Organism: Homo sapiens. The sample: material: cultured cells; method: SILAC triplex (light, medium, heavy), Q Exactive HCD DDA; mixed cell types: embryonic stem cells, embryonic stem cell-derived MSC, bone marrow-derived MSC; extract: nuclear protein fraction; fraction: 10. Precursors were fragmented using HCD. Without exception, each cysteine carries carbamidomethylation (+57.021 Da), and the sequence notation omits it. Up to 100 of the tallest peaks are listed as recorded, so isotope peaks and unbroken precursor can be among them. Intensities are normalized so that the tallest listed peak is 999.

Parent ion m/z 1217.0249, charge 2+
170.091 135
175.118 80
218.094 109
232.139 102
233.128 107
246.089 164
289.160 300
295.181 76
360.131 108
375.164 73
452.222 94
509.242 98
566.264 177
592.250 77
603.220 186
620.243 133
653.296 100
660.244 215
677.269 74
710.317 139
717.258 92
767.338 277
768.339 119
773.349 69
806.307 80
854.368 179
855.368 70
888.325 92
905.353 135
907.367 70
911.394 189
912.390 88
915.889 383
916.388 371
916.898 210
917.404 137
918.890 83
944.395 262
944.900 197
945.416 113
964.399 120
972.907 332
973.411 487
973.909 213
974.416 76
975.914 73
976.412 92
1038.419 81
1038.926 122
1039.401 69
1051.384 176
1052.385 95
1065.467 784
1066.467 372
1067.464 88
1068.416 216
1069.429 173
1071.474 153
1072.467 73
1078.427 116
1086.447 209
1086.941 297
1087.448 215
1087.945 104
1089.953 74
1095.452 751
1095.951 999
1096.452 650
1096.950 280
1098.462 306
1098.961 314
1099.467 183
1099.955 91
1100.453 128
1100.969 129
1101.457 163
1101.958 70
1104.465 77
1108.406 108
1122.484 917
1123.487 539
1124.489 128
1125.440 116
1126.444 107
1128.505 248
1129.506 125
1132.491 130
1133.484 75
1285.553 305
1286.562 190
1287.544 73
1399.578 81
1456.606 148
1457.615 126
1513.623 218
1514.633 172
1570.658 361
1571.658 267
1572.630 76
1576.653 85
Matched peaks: 175.118: y1 +R, 232.139: y2 +G, 289.160: y3 +G, 452.222: y4 +Y, 509.242: y5 +G, 566.264: y6 +G, 653.296: y7 +S, 710.317: y8 +G, 767.338: y9 +G, 854.368: y10 +S, 911.394: y11 +G, 1065.467: y13 +PG, 1122.484: y14 +G, 1285.553: y15 +Y, 1399.578: y16 +N, 1456.606: y17 +G, 1513.623: y18 +G, 1570.658: y19 +G, 915.889: y21^2 +PY, 944.395: y22^2 +G, 972.907: y23^2 +G, 1038.419: y24^2 +M, 1095.452: y25^2 +N, 1101.457: b25^2, 1104.465: y14-H2O, 907.367: y21-NH3^2, 964.399: y23-NH3^2, 1086.447: y25-H2O^2, 218.094: internal-NM-CO, 246.089: internal-NM, 360.131: internal-NMGG, 375.164: internal-GGPY, 768.339: y9 isotope, 855.368: y10 isotope, 912.390: y11 isotope, 916.388: y21^2 isotope, 916.898: y21^2 2nd isotope, 917.404: y21^2 3rd isotope, 944.900: y22^2 isotope, 973.411: y23^2 isotope, 973.909: y23^2 2nd isotope, 974.416: y23^2 3rd isotope, 1038.926: y24^2 isotope, 1066.467: y13 isotope, 1067.464: y13 2nd isotope, 1086.941: y25-H2O^2 isotope, 1087.448: y25-H2O^2 2nd isotope, 1087.945: y25-H2O^2 3rd isotope, 1095.951: y25^2 isotope, 1096.452: y25^2 2nd isotope, 1096.950: y25^2 3rd isotope, 1101.958: b25^2 isotope, 1123.487: y14 isotope, 1124.489: y14 2nd isotope, 1286.562: y15 isotope, 1457.615: y17 isotope, 1514.633: y18 isotope, 1571.658: y19 isotope
Likeliest peptide: SRNMGGPYGGGNYGPGGSGGSGGYGGR
Certainty: high
Mods: none
Chemical formula: C99H145N35O36S
Cleavages seen: 23 of 26
Source protein: Heterogeneous nuclear ribonucleoproteins A2/B1 (HNRNPA2B1, P22626)
Position in protein: 324-350
Protein's organism: Homo sapiens
Order taken from the database: S1-R2, P7-Y8, P15-G16